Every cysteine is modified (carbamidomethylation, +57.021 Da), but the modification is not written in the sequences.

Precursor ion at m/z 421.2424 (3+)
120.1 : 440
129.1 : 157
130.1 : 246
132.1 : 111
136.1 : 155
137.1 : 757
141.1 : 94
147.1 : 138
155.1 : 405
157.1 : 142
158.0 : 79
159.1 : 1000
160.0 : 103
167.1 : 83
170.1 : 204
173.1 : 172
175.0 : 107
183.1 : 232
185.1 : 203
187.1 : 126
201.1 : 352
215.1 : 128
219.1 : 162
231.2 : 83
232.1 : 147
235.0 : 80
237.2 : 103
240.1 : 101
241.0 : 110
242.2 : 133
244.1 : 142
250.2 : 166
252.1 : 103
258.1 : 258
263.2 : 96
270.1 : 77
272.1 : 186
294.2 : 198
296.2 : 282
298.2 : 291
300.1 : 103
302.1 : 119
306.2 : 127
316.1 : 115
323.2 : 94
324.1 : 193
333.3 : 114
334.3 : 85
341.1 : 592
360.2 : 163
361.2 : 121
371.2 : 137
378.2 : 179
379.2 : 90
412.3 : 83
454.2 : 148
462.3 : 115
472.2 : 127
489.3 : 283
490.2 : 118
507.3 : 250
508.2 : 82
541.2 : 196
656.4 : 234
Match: K[Label:13C(6)15N(2)]LQEVDSLWK[Label:13C(6)15N(2)]
Certainty: near certain
Mods: a heavy SILAC label on K1 and a heavy SILAC label on K10
Formula: C45[13C]12H92N10[15N]4O17
Calculated mass: 1260.7049 Da
Share of listed intensity explained: 38%
Species: Homo sapiens
Precursor neutral mass: 1260.705 Da
Annotated peaks:
* 159.1 = imm W
* 137.1 = y1-18
* 341.1 = y2
* 155.1 = y1
* 507.3 = b4
* 656.4 = y5
* 541.2 = y4
* 324.1 = y2-17
* 378.2 = b3 or y6^2+
* 250.2 = b2
* 360.2 = b3-18
* 454.2 = y3
* 232.1 = b2-18
* 323.2 = y2-18
* 508.2 = b4 isotope

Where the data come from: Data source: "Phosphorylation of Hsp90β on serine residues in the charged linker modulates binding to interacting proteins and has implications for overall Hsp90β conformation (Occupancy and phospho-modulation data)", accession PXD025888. Species: Homo sapiens. MS/MS acquired on Orbitrap Fusion. The fragment scans are low resolution (about ±0.5 m/z).